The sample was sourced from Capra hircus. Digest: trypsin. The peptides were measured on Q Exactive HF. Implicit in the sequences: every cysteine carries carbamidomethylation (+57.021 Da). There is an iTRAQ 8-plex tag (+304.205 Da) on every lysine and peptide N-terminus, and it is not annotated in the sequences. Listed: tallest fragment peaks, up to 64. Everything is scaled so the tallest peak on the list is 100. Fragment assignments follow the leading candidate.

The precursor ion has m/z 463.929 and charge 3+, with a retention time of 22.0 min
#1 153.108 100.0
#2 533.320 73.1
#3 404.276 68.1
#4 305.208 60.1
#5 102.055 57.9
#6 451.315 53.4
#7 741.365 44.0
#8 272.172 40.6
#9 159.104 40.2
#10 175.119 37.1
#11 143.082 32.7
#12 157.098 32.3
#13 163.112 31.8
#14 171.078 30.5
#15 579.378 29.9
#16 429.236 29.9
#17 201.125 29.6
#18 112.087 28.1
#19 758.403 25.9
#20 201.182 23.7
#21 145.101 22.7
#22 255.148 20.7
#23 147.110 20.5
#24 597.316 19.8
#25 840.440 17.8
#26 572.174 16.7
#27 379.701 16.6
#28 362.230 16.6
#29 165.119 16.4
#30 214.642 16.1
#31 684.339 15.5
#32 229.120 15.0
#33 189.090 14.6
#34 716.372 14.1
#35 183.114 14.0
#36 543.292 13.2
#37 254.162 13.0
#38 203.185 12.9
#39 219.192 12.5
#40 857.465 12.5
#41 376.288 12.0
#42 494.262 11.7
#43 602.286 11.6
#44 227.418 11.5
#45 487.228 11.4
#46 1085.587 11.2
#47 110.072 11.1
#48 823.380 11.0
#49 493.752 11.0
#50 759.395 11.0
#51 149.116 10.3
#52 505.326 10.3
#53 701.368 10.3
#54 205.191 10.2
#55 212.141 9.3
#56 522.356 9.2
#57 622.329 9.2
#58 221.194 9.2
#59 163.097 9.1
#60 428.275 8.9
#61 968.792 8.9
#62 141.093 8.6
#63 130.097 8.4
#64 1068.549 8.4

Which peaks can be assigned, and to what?
533.320 b2+, 404.276 b1+, 102.055 E immonium, 741.365 y7-NH3+, 272.172 y2+, 175.119 y1+, 429.236 y8++, 112.087 R-NH3 immonium, 758.403 y7+, 255.148 y2-NH3+, 597.316 y5-NH3+, 840.440 y8-NH3+, 379.701 y7++, 214.642 y3++, 684.339 y6-NH3+, 254.162 y2-H2O+, 857.465 y8+, 376.288 a1+, 493.752 y9++, 505.326 a2+, 701.368 y6+, 428.275 y3+

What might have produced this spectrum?
VEVGSGQ(deam)RPR
Estimated probability: 98%

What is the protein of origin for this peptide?
2-aminoethanethiol dioxygenase (ADO, A0A8C2PHF3), residues 307 to 316.

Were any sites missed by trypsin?
Missed sites: 0.

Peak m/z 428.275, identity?
The peak at m/z 428.275 comes from y3+, that is, the last 3 residues (RPR), charge 1+.

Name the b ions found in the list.
b1 and b2.